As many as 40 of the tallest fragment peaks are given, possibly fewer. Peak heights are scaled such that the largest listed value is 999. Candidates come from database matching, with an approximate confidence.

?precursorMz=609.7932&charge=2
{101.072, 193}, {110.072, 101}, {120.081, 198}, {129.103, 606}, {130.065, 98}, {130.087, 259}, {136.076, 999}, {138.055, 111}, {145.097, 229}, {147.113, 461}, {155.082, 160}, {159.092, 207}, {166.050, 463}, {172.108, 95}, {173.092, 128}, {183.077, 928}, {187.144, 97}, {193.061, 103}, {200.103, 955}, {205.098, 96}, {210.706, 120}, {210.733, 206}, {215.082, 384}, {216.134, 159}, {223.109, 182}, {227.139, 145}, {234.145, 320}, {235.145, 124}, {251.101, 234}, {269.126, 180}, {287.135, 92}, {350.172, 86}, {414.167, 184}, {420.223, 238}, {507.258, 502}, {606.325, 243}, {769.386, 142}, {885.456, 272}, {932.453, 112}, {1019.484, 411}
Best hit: AQSYYVSWSK
Reliability: 0.99
Theoretical neutral mass: 1217.5717 Da
Error: +0.1 ppm
Backbone bonds with an ion: 8 of 9
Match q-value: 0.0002
Observed mass: 1217.572 Da
Stretches of unproven order: A1-Q2
Identified fragments: {"immonium Q": 101.072, "y1-H2O": 129.103, "y1-NH3": 130.087, "immonium Y": 136.076, "y1": 147.113, "immonium W": 159.092, "a2": 172.108, "b2-NH3": 183.077, "b2": 200.103, "y2-H2O": 216.134, "internal-SY-CO": 223.109, "y2": 234.145, "internal-SY": 251.101, "b3-H2O": 269.126, "b3": 287.135, "internal-YVS": 350.172, "internal-SYY": 414.167, "y3": 420.223, "y4": 507.258, "y5": 606.325, "y6": 769.386, "y7": 932.453, "y8": 1019.484}

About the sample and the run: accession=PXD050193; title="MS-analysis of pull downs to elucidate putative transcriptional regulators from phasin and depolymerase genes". Source species: Cupriavidus necator H16. Sample details: strain: Re2058/pCB113 (derived from H16); material: promoter pull-down eluate from crude protein extract; medium: mineral salts medium with canola oil and urea; treatment: promoter DNA pull-down. Cleaved with trypsin. Run on Q Exactive HF. Multiply charged fragments may be listed at their singly charged m/z, since the data were charge-deconvoluted.